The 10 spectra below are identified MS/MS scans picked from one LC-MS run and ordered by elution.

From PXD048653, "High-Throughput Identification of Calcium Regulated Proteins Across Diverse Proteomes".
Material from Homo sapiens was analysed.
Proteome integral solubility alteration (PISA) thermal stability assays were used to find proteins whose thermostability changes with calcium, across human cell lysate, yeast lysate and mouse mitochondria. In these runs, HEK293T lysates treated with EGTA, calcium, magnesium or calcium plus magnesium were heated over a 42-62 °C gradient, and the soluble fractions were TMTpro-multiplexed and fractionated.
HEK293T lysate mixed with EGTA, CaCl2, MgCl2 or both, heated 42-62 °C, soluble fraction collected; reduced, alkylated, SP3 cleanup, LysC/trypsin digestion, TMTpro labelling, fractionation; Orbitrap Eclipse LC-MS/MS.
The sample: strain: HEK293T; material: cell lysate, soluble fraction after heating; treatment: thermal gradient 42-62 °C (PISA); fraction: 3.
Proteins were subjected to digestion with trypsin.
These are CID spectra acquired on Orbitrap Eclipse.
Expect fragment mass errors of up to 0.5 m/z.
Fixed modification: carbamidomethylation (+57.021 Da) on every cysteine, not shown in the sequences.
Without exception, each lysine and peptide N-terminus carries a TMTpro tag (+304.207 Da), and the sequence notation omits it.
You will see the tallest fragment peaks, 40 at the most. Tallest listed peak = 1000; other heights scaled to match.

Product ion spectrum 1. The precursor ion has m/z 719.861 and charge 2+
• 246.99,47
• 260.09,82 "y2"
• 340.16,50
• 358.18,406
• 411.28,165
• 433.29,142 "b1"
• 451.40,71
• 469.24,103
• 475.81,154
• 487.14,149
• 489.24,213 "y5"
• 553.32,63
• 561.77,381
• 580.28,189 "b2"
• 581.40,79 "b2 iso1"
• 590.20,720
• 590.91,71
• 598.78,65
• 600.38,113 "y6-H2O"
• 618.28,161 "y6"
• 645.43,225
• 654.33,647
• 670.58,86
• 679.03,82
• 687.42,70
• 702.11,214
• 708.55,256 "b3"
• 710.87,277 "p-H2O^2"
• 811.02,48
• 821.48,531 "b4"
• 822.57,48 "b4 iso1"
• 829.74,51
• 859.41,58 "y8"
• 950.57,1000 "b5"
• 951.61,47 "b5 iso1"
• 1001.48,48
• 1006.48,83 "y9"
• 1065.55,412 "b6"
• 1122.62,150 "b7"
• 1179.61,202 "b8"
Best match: QM(+15.99)QLEDGGQL (99%)
Bonds covered: 8 of 9
From protein: Ribosome biogenesis protein SLX9 homolog (SLX9, Q9NSI2)
Position in protein: 221-230
Taxon: Homo sapiens

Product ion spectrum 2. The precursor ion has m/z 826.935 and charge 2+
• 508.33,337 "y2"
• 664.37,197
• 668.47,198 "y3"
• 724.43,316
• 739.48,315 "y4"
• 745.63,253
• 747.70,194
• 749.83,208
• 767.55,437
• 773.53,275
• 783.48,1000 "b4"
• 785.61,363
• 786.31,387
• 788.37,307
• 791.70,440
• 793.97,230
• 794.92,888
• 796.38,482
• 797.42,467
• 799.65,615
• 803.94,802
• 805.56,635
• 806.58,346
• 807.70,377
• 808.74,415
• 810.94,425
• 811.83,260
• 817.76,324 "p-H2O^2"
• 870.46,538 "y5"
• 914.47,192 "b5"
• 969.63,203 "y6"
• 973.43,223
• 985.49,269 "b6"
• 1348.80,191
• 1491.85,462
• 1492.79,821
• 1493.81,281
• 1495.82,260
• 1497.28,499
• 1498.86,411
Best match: SEYVMACGK (99%)
Bonds covered: 5 of 8
From protein: Microprocessor complex subunit DGCR8 (DGCR8, Q8WYQ5)
Position in protein: 651-659
Taxon: Homo sapiens

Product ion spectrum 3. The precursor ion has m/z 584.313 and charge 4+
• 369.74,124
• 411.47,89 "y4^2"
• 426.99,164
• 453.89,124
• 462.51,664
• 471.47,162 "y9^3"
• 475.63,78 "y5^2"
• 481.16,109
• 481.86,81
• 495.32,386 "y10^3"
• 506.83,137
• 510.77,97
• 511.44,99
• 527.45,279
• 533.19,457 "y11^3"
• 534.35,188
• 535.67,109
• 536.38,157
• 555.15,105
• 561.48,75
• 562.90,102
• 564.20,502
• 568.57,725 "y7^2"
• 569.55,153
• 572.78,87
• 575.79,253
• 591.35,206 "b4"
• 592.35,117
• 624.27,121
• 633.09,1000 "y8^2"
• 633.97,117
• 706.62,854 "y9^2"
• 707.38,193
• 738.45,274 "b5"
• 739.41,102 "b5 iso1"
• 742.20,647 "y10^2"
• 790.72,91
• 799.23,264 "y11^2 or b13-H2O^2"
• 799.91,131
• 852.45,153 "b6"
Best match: AASGFNAM(+15.99)EDAQTLRK (99%)
Bonds covered: 8 of 15
From protein: Annexin A4 (ANXA4, P09525)
Position in protein: 10-25
Taxon: Homo sapiens

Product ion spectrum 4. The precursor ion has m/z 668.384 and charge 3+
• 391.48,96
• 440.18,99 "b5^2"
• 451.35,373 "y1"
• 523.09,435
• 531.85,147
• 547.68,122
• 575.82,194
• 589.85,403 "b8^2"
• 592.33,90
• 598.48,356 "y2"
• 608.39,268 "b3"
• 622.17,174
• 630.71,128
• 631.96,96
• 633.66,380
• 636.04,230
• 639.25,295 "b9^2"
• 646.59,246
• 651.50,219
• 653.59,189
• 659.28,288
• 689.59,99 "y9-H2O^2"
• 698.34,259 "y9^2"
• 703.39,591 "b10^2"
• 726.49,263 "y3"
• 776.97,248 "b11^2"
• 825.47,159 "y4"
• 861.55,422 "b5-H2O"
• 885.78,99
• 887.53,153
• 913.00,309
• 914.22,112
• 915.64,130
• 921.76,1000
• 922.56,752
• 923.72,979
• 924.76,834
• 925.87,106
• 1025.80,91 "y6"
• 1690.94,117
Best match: TSDRDVTVVQFK (99%)
Bonds covered: 7 of 11
From protein: Retroelement silencing factor 1 (RESF1, Q9HCM1)
Position in protein: 1221-1232
Taxon: Homo sapiens

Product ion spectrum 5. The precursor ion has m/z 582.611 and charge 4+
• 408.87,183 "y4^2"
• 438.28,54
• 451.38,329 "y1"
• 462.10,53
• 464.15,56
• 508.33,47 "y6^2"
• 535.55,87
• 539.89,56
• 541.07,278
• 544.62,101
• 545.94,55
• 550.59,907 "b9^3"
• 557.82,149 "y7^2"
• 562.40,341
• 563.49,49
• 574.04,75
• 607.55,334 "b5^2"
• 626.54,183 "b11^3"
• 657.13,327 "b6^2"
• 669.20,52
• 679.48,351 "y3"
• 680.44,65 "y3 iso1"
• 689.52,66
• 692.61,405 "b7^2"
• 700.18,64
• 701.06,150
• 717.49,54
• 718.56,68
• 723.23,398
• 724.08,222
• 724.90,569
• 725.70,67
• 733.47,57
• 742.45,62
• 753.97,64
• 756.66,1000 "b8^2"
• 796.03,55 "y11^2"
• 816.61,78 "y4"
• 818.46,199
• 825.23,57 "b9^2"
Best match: KYSLIVAQHVEK (99%)
Bonds covered: 7 of 11
From protein: Golgin subfamily A member 4 (GOLGA4, Q13439)
Position in protein: 1807-1818
Taxon: Homo sapiens

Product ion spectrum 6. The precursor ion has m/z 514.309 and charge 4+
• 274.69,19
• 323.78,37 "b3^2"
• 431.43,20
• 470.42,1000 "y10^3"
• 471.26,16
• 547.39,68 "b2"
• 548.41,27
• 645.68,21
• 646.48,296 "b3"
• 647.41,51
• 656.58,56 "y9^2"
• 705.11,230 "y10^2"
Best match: ELVPPDTLHSLPK (90%)
Bonds covered: 3 of 12
From protein: Rho guanine nucleotide exchange factor 1 (ARHGEF1, Q92888)
Position in protein: 400-412
Taxon: Homo sapiens

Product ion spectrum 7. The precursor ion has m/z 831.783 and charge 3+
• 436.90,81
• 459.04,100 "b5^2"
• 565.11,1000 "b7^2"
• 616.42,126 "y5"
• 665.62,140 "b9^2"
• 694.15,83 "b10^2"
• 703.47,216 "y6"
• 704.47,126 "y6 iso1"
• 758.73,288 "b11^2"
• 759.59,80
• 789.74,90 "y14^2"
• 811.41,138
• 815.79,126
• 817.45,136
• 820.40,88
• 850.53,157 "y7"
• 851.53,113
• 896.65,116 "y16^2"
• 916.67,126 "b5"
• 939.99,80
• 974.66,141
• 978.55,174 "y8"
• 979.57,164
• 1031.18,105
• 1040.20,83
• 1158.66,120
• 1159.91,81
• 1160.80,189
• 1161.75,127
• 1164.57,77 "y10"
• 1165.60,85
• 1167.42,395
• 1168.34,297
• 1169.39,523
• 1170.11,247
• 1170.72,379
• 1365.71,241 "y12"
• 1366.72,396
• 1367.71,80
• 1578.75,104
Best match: RLQITPDSNGEQFSSLIQR (99%)
Bonds covered: 9 of 18
From protein: E3 ubiquitin-protein ligase NEDD4-like (NEDD4L, Q96PU5)
Position in protein: 314-332
Taxon: Homo sapiens

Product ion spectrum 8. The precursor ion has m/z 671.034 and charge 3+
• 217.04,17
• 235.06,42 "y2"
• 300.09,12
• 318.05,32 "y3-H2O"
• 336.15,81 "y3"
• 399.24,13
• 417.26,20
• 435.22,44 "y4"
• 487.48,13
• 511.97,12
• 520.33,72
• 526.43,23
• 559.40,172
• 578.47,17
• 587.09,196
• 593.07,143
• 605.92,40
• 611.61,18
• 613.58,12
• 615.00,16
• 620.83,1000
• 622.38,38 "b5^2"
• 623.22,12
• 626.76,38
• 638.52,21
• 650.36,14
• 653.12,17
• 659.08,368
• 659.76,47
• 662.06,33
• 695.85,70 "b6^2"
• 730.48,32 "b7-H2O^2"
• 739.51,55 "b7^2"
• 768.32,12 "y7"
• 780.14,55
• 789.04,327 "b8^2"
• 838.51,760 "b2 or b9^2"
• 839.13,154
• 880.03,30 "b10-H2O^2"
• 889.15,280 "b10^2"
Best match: KTEEFFSVVTTD (99%)
Bonds covered: 6 of 11
From protein: Isoform 2 of Nuclear receptor coactivator 1 (NCOA1, Q15788-2)
Position in protein: 1388-1399
Taxon: Homo sapiens

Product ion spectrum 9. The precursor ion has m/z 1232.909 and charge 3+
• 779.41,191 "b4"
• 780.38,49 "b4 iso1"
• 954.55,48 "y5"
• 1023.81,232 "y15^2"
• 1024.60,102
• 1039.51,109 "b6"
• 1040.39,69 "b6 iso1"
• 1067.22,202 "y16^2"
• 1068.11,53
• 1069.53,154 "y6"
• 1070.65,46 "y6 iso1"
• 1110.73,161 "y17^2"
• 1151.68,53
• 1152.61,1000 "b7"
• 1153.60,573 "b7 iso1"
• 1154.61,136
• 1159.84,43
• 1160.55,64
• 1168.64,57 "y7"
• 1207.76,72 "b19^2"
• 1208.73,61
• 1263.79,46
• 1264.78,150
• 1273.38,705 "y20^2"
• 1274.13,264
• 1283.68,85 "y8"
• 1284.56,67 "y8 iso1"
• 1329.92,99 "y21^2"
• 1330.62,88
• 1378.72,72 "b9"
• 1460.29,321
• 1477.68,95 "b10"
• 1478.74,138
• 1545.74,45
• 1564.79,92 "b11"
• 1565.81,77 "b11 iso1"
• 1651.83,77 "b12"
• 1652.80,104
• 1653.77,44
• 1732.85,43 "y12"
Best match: NCEAPYIPEVSSPTDTSNFDVDDDCLK (90%)
Bonds covered: 12 of 26
From protein: Serine/threonine-protein kinase MRCK alpha (CDC42BPA, Q5VT25)
Position in protein: 353-379
Taxon: Homo sapiens

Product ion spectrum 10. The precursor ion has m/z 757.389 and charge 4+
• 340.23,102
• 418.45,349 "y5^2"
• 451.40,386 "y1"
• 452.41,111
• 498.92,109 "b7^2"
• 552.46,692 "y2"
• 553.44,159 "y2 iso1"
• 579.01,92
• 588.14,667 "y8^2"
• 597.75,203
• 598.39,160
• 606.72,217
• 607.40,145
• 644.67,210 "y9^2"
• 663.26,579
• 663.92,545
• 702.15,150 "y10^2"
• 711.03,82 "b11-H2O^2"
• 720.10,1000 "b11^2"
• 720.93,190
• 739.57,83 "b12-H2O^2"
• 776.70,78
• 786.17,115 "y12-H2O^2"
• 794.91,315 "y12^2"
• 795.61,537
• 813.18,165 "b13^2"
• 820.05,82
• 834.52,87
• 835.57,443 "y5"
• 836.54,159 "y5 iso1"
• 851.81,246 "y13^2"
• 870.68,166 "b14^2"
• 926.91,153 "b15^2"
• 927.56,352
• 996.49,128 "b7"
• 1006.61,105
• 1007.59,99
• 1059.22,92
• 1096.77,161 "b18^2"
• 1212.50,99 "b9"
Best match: M(+15.99)GDEGGESELLGEDLPLEPSVTK (99%)
Bonds covered: 10 of 22
From protein: C-Jun-amino-terminal kinase-interacting protein 4 (SPAG9, O60271)
Position in protein: 1283-1305
Taxon: Homo sapiens